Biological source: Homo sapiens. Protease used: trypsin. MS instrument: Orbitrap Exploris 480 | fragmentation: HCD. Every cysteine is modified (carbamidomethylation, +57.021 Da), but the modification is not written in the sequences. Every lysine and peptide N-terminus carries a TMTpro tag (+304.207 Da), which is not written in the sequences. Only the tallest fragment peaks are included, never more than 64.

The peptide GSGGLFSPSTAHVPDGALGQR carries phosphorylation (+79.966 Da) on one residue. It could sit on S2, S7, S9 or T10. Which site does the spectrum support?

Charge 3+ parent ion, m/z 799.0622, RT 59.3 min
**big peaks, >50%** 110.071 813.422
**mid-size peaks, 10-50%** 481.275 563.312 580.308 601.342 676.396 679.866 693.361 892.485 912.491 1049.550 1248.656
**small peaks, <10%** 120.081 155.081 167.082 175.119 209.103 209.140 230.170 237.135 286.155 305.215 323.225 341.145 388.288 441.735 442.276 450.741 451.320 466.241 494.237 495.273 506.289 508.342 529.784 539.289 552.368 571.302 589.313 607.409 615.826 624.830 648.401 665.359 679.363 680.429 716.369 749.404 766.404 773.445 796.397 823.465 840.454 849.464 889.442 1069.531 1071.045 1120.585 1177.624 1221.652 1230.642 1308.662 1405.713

S7 is the site: GSGGLFS[+79.9663]PSTAHVPDGALGQR. The evidence from y13 at 1308.662 and y14 at 1405.713 fits S7 and not S9. Localization to S7 is in line with y13 at 1308.662 and y14 at 1405.713; localization to T10 is not. Putting the modification on S7 matches b4 at 563.312, b5 at 676.396 and b6 at 823.465; putting it on S2 does not.

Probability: 99%
Fragment matches:
y8: 813.422
imm H: 110.071
y6: 601.342
b5: 676.396
y9: 912.491
b7-H3PO4: 892.485
b4: 563.312
b11-H3PO4: 1248.656
y10: 1049.550
b12-H3PO4 2+: 693.361
imm F: 120.081
a5: 648.401
b6: 823.465
internal-HV-CO: 209.140
intact tag: 305.215
p-H3PO4 3+: 766.404
y8-NH3: 796.397
y1: 175.119
internal-HV: 237.135
y11: 1120.585
y7: 716.369
internal-PSTAH: 494.237
b10-H3PO4: 1177.624
internal-AH: 209.103
y13: 1308.662
y14: 1405.713
b3: 506.289
internal-PDGA: 341.145